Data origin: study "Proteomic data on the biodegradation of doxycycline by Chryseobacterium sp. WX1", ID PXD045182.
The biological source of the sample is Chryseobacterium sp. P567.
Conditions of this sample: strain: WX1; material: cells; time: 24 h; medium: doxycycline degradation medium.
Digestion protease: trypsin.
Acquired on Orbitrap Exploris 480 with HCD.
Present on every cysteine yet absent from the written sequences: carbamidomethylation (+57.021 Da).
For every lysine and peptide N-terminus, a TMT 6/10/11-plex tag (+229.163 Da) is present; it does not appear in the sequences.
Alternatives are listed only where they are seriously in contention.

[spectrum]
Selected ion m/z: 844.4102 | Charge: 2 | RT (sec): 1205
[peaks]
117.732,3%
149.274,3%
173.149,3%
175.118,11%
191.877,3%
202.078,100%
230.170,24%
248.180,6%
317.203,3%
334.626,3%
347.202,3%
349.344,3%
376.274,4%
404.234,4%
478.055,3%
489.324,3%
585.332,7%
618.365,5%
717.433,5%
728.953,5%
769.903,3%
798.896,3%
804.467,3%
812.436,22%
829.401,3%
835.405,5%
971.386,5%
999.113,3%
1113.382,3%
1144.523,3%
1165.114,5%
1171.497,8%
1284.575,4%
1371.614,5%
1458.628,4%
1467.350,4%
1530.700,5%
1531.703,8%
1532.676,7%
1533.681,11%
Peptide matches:
- SSITVSQECYER | almost certain
Calculated mass: 1686.8086 Da
Error: -1.6 ppm
Matched intensity: 27%
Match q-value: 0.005
Protein: Succinate CoA transferase (EU348_15530, A0A411DQ81)
Measured neutral mass: 1686.806 Da
Stretches of unproven order: Q7-E11
Fragment matches: 175.118 = y1+ +R, 971.386 = y7+, 1171.497 = y9+ +TV, 1284.575 = y10+ +I, 1371.614 = y11+ +S, 317.203 = b1+ +S, 404.234 = b2+ +S, 618.365 = b4+ +IT, 717.433 = b5+ +V, 804.467 = b6+ +S, 489.324 = a3+, 835.405 = prec-H2O++, 230.170 = intact tag